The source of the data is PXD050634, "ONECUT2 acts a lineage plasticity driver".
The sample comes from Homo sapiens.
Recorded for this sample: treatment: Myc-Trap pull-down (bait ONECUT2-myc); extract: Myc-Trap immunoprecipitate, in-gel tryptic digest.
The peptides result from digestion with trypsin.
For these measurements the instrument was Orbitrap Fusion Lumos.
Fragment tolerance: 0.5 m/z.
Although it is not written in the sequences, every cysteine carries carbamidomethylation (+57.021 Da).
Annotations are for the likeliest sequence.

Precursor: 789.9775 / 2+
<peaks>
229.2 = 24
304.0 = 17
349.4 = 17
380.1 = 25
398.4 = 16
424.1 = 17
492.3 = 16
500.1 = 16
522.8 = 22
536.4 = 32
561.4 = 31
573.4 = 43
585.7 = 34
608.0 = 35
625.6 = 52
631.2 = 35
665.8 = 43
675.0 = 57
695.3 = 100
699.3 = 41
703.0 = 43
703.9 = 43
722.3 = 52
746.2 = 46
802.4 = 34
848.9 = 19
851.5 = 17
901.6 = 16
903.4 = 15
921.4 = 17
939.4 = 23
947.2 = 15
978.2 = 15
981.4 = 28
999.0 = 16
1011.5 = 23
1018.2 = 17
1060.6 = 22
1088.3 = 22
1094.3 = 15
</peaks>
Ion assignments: b3 (398.4) | b4 (561.4) | b7 (802.4) | b8 (903.4)
Potential peptides:
1) RQIYAVATLRFLK [99%]
Modifications: none | Chemical formula: C74H123N21O17 | Precursor mass error: -0.1 ppm | Matched intensity: 8% | Backbone bonds with an ion: 4 of 12 | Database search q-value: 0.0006 | Organism: Homo sapiens | Observed mass: 1577.940 Da